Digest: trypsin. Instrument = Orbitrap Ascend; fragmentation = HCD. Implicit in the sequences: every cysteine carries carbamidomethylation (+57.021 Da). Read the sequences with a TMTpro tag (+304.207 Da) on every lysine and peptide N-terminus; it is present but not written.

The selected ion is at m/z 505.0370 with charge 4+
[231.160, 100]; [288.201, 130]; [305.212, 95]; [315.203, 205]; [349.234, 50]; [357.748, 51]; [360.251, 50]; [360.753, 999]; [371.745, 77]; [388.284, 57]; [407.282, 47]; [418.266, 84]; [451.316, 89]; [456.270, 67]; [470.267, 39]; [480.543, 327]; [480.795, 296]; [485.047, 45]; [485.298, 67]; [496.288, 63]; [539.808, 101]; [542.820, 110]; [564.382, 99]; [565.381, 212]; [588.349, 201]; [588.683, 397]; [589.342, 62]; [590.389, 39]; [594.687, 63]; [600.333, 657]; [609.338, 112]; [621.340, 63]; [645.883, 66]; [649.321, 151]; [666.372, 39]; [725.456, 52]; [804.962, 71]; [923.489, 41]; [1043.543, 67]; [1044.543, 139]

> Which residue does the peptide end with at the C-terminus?
Lysine (K)

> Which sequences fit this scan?
RVS(+79.97)LVGADDLRK
How sure: very strong

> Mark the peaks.
b1++	231.160
tag ion	305.212
b3-H3PO4++	315.203
y3++	360.753
b4-H3PO4++	371.745
y4++	418.266
y1	451.316
b5++	470.267
parent-H3PO4++++	480.543
parent-H3PO4++++ M+1	480.795
y7++	539.808
b8-H3PO4++	542.820
y8++	589.342
y2-NH3	590.389
b9-H3PO4++	600.333
y9++	645.883
b9++	649.321